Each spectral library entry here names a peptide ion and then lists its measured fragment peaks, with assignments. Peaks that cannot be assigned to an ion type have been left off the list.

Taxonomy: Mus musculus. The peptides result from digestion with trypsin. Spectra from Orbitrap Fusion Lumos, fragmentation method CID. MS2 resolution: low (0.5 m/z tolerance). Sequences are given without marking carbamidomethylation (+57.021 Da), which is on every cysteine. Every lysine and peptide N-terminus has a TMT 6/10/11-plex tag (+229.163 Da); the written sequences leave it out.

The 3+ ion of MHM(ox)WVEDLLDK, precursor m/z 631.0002
376.2	19	y1
377.3	2	y1 iso1
416.2	10	b4 2+
465.8	14	b5 2+
473.3	9	y2-H2O
491.3	47	y2
492.3	6	y2 iso1
498.2	6	b2
530.2	20	b6 2+
587.8	100	b7 2+
604.4	35	y3
644.4	60	b8 2+
700.8	38	b9 2+
717.4	8	y4
718.3	2	y4 iso1
758.3	19	b10 2+
832.4	10	y5
930.4	3	b5
961.5	8	y6
Assignment confidence: 90%
Next best: M(ox)HMWVEDLLDK, 10%

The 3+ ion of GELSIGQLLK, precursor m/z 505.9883
356.3	12	b5-H2O 2+
376.3	81	y1
377.3	20	y1 iso1
384.9	13	b6-H2O 2+
393.7	25	b6 2+
457.9	16	b7 2+
489.4	95	y2
490.6	12	y2 iso1
514.4	85	b8 2+
529.4	9	b3
570.9	100	b9 2+
598.3	6	b4-H2O
602.4	15	y3
616.3	7	b4
729.4	14	b5
768.4	16	b6-H2O
786.4	4	b6
Assignment confidence: 99%

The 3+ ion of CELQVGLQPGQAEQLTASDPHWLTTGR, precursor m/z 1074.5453
434.2	9	y4
484.4	14	y8 2+
519.2	4	b2
547.3	15	y5
632.2	7	b3
733.3	21	y6
734.3	10	y6 iso1
760.4	19	b4
761.4	6	b4 iso1
791.8	3	y14 2+
859.4	25	b5
860.4	9	b5 iso1
916.4	12	b6
917.3	6	b6 iso1
941.3	19	b15 2+
967.4	86	y8
968.6	60	y8 iso1
1029.5	26	b7
1030.5	15	b7 iso1
1033.4	68	y19 2+
1082.5	6	y9
1083.6	3	y9 iso1
1129.6	3	a8
1157.6	100	b8
1158.6	67	b8 iso1
1169.5	16	y10
1170.6	12	y10 iso1
1240.6	14	y11
1338.6	11	b22 2+
1341.6	17	y12
1439.8	7	b11
1440.8	6	b11 iso1
1454.8	8	y13
1455.9	7	y13 iso1
1510.9	4	b12
1511.8	3	b12 iso1
1582.8	5	y14
1583.8	5	y14 iso1
1639.8	5	b13
Assignment confidence: 99%

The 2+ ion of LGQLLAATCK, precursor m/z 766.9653
343.3	50	b1
376.2	61	y1
400.2	30	b2
528.3	100	b3
613.4	24	a4
637.2	54	y3
641.4	70	b4
708.3	77	y4
754.4	63	b5
779.3	78	y5
825.4	77	b6
892.4	90	y6
896.5	31	b7
997.6	38	b8
1005.7	95	y7
1006.6	46	y7 iso1
Assignment confidence: 99%

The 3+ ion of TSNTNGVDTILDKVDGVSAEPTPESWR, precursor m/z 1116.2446
448.2	3	y3
674.3	4	y5
872.5	39	y7
903.5	6	b7
909.8	9	b13 2+
944.1	50	y15 2+
959.0	13	b14 2+
1001.5	10	y8 or y16 2+
1007.9	11	b15-H2O 2+ or b15-NH3 2+
1016.7	100	b15 2+
1018.4	25	b8
1045.0	7	b16 2+
1058.1	7	y17 2+
1072.4	8	y9
1094.7	19	b17 2+
1101.5	11	b9-H2O
1102.4	10	b9-H2O iso1
1159.5	12	y10
1160.6	4	y10 iso1
1173.6	6	b19 2+
1222.6	4	y20 2+
1238.1	19	b20 2+
1300.7	7	y22 2+
1315.5	50	y12
1316.6	24	y12 iso1
1337.2	4	b22 2+
1345.6	5	b11
1430.7	7	y13
1431.5	5	y13 iso1
1450.3	8	b24 2+
Assignment confidence: 99%